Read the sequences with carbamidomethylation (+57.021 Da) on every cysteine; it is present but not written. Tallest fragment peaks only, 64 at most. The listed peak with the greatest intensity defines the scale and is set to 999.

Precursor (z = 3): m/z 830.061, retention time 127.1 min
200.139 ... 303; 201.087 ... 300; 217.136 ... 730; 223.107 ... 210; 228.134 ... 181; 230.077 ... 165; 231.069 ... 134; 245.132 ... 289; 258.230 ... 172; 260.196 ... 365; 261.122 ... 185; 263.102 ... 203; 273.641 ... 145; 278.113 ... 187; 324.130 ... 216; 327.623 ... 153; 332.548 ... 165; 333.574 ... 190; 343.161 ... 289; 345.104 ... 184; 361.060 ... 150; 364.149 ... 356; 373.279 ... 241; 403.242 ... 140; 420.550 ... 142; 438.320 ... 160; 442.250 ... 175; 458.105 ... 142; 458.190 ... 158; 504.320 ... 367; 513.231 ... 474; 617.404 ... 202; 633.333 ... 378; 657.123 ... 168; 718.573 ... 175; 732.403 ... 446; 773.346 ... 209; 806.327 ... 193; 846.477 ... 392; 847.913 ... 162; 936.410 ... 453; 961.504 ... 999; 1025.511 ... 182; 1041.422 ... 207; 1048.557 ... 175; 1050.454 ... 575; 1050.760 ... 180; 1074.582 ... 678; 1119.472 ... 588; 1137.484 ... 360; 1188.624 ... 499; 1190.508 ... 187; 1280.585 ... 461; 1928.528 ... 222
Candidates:
- MIMHPYYNSYNLDNDIMLIK - 0.99
Molecular formula: C112H170N26O32S3 | Share of listed intensity explained: 59% | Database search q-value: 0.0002 | Protein match: trypsin (LOC115578952, A0A671W1D8) | Position in protein: 91-110 | Species: Sparus aurata | Measured neutral mass: 2487.161 Da | Order taken from the database: M1-I2, M3-H4, P5-Y6, N14-D15, I19-K20
Matched peaks:
m/z 260.20: y2 +IK
m/z 373.28: y3 +L
m/z 504.32: y4 +M
m/z 617.40: y5 +I
m/z 846.48: y7 +ND
m/z 961.50: y8 +D
m/z 1074.58: y9 +L
m/z 1188.62: y10 +N
m/z 245.13: b2 +MI
m/z 513.23: b4 +MH
m/z 773.35: b6 +PY
m/z 936.41: b7 +Y
m/z 1050.45: b8 +N
m/z 1137.48: b9 +S
m/z 1119.47: b9-H2O
m/z 217.14: a2
m/z 200.14: NL-CO internal
m/z 228.13: NL internal
m/z 230.08: DN internal
m/z 261.12: PY internal
m/z 278.11: YN internal
m/z 343.16: NLD internal
m/z 345.10: DND internal
m/z 458.19: LDND internal

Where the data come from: Material from Sparus aurata was analysed. Sample conditions: material: liver; trial: hypoxia; time: 48 h. The digest was prepared with trypsin. Analysis was carried out on Q Exactive.